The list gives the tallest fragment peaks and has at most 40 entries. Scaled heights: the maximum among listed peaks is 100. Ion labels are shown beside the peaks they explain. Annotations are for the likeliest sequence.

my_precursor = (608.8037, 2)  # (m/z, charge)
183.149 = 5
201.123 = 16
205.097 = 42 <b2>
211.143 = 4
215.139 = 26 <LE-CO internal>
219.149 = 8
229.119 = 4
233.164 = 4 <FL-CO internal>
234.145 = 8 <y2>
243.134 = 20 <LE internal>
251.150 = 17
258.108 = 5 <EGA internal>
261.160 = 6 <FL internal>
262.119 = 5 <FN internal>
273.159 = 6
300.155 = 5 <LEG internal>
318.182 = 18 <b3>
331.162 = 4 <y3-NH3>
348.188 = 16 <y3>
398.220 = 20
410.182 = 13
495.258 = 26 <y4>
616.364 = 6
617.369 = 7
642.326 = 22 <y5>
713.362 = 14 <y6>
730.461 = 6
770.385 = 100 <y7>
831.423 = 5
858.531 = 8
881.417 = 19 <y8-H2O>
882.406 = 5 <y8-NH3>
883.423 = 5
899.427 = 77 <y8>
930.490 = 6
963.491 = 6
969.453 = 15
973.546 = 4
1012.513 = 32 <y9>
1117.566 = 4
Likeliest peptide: GFLEGAFFNSK
Match confidence: 0.99
Alternative assignments: none in contention
Elemental formula: C58H81N13O16
Calculated mass: 1215.5924 Da
Intensity explained: 73%
Bond coverage: 8 of 10
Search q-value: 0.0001
Protein match: tRNA (34-2'-O)-methyltransferase regulator RTT10 (RTT10, Q08924)
Species: Saccharomyces cerevisiae
Measured neutral mass: 1215.593 Da

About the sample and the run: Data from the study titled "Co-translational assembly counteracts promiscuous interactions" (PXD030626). The sample under study is from Saccharomyces cerevisiae. The study asks whether structural motifs in yeast nucleoporins drive co-translational assembly of nuclear pore subcomplexes. Quantitative mass spectrometry of StrepII-tagged Nsp1 pull-downs compared complex composition between Nup57 wild-type and Nup57 mutant strains (alpha-beta domain deletion and CCS1 chimeras with Nup82). The sample: material: affinity pull-down eluate. Digestion was done with trypsin. The instrument in this experiment was Orbitrap Fusion Lumos. Peaks come from MaxQuant's processed lists, in which most multiply charged fragments are given as 1+.